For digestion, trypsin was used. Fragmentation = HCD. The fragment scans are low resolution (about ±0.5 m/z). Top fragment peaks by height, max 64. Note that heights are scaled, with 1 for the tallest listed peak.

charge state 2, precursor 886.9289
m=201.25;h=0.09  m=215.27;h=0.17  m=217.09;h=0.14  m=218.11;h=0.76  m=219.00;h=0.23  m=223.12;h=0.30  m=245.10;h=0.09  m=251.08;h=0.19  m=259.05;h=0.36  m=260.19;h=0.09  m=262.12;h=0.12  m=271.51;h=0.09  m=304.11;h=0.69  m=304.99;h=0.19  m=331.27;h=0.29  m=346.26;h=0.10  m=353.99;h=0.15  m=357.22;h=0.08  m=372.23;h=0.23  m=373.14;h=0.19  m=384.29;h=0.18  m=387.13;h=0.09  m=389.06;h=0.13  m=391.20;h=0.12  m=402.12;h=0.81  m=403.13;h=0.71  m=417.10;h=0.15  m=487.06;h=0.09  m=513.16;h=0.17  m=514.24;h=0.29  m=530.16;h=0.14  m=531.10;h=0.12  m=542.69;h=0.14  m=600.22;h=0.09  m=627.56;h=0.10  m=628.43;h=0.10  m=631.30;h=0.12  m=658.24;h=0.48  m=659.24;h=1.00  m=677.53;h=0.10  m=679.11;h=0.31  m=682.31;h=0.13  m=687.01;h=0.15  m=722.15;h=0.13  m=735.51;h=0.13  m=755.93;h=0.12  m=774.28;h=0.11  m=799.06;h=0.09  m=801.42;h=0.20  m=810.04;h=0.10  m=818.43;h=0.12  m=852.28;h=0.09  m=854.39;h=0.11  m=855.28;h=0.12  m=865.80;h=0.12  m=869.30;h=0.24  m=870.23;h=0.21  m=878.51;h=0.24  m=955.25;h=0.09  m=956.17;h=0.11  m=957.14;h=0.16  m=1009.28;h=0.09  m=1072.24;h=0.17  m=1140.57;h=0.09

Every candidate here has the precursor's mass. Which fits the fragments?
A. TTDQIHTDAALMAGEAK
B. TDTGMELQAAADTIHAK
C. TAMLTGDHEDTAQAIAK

C: TAMLTGDHEDTAQAIAK. Matches (b and y ions) = 1 for A, 3 for B and 13 for C.

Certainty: near certain, 99%
Peak labels: 218.11 y2, 331.27 y3, 402.12 y4, 530.16 y5, 628.43 y12++, 679.11 y13++, 735.51 y14++, 304.11 b3, 417.10 b4, 384.29 y4-H2O